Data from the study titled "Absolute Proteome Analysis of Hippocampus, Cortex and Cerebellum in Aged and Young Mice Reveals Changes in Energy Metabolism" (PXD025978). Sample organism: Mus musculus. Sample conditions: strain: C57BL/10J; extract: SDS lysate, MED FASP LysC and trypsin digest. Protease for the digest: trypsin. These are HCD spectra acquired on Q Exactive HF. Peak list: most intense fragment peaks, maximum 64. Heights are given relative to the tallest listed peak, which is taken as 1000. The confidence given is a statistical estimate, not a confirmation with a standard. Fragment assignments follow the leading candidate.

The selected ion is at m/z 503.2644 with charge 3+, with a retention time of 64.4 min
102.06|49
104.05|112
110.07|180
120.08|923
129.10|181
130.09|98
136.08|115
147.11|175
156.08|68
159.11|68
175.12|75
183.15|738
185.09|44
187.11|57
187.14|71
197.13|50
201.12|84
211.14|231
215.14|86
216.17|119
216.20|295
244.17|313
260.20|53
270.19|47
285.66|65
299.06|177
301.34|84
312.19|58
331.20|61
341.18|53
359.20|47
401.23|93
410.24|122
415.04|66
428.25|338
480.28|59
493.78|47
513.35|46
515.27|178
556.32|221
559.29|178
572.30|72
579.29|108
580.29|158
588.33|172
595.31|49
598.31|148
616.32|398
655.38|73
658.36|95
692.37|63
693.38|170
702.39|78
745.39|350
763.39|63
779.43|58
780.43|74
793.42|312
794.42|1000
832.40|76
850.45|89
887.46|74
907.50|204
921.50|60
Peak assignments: y1 = 147.11; y2 = 244.17; y3 = 331.20; y4 = 428.25; y5 = 559.29; y6 = 658.36; y7 = 745.39; b2 = 270.19; b3 = 401.23; b4 = 515.27; b5 = 616.32; b6 = 763.39; y1-H2O = 129.10; y1-NH3 = 130.09; y4-H2O = 410.24; b5-H2O = 598.31; b7-H2O = 832.40; b10-H2O 2+ = 580.29; a5 = 588.33; imm. M = 104.05; imm. F = 120.08
Sequence: RIMNTFSVMPSPK [99%]
Molecular formula: C66H110N18O18S2 | Monoisotopic mass: 1506.7687 Da | Precursor mass error: +1.8 ppm | Backbone bonds with an ion: 11 of 12 | Measured neutral mass: 1506.771 Da